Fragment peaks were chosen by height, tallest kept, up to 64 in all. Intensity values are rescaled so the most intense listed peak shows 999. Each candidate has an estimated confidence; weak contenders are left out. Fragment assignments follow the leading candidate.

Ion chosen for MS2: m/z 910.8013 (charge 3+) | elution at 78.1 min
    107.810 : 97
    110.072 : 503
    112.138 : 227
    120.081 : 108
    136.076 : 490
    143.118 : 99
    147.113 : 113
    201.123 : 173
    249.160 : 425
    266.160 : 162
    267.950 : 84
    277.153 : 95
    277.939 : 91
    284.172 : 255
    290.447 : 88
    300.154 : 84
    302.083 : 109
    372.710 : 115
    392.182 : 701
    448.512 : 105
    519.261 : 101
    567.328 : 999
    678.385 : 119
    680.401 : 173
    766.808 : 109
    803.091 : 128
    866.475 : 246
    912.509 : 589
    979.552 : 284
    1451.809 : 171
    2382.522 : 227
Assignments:
y1 +K	147.113
y2 +H	284.172
y5 +PSV	567.328
y6 +I	680.401
y8 +AD	866.475
y9 +L	979.552
b2 +LY	277.153
b3 +D	392.182
y2-H2O	266.160
a2	249.160
int VT	201.123
int DIA	300.154
imm H	110.072
imm Y	136.076
First choice: LYDIAC[+57.0215]EGMNLVTASILADIPSVHK (highly likely)
Modifications: carbamidomethylation on C6 | Mass error: +1.9 ppm | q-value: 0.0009 | Source protein: Uncharacterized protein (TPE_2503, S5ZX02) | Observed mass: 2729.382 Da

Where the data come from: Sample conditions: organism: Treponema pedis; material: cell pellet. Protein digestion was performed with trypsin. The measurements were made on Q Exactive.